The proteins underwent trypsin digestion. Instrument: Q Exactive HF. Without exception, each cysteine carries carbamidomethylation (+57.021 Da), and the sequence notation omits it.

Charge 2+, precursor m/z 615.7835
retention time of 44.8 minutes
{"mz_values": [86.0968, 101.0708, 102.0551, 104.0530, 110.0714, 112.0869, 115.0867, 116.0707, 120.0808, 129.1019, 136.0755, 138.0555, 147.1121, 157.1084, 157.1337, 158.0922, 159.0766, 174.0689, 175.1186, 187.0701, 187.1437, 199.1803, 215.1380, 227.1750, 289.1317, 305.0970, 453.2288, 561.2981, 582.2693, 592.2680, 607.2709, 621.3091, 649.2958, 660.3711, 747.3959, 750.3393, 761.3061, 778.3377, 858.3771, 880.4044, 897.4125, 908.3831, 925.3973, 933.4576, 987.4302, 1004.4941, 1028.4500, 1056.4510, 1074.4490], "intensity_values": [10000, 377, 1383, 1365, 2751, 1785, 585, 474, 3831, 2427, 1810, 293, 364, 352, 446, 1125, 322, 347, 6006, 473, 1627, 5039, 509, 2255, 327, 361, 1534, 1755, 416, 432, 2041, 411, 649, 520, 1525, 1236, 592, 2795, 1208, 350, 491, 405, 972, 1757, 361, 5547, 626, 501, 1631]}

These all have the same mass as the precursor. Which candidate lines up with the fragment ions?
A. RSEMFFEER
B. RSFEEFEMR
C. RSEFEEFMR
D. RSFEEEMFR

C, namely RSEFEEFMR. Series b and y, matched ions: 5 for A, 7 for B, 10 for C and 8 for D.

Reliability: firm
Labelled peaks: y1 = 175.12; y3 = 453.23; y4 = 582.27; y6 = 858.38; y7 = 987.43; y8 = 1074.45; b5 = 649.30; b6 = 778.34; b7 = 925.40; b8 = 1056.45; y1-H2O = 157.11; y1-NH3 = 158.09; y2-NH3 = 289.13; b6-NH3 = 761.31; b7-NH3 = 908.38; a6 = 750.34; a7 = 897.41; a8 = 1028.45; p-NH3++ = 607.27; imm. E = 102.06; imm. M = 104.05; imm. R-NH3 = 112.09; imm. F = 120.08